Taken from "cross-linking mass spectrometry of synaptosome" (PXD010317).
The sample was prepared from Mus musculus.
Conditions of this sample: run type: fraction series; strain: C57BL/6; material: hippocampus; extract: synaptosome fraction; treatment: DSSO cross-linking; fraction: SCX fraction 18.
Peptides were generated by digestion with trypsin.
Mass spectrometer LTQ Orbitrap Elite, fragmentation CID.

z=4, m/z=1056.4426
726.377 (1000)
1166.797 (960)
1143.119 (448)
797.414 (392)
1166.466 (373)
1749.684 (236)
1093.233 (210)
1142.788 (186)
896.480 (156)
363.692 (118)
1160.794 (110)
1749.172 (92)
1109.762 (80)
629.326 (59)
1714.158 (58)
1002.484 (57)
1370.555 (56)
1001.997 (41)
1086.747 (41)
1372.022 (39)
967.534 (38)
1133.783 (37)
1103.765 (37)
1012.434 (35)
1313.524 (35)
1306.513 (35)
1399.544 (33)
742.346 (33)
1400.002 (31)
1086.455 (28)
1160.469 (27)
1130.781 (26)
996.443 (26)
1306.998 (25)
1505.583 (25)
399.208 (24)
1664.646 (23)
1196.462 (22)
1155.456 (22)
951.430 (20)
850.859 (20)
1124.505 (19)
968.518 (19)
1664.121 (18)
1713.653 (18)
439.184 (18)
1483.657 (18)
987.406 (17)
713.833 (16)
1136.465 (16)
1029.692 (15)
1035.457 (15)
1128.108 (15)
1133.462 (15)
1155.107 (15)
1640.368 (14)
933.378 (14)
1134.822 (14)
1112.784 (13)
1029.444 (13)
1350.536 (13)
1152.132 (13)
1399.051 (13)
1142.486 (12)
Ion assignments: y5 629.326; y6 726.377; y6^2 363.692; y7 797.414; y7^2 399.208; y8 896.480; y9 967.534; y13^2 713.833; y14 1483.657; y14^2 742.346; b15^2 850.859; b17^2 987.406; b20^2 1196.462; b22^2 1306.513; b23^2 1370.555; b24^2 1399.051; b29^2 1664.121; b29^3 1109.762; b30^2 1713.653; b30^3 1142.788; b31^2 1749.172; b31^3 1166.466; int(PPED) 439.184; b30^3 13C 1143.119; b31^3 13C 1166.797; b24^2 13C 1399.544; b30^2 13C 1714.158; b31^2 13C 1749.684
Potential peptides:
- C(cam)LNAC(cam)SGRGHC(cam)QEGLC(cam)IC(cam)EEGYQGPDC(cam)SAVAPPEDLR, 90%
Elemental formula: C168H264N54O62S6; Precursor error: -1.8 ppm; Explained intensity: 80%; Bonds covered: 11 of 36; Observed mass: 4221.741 Da; Order taken from the database: C1-L15, C16-I17, C18-E20, G21-Y22, P25-S28, P33-R37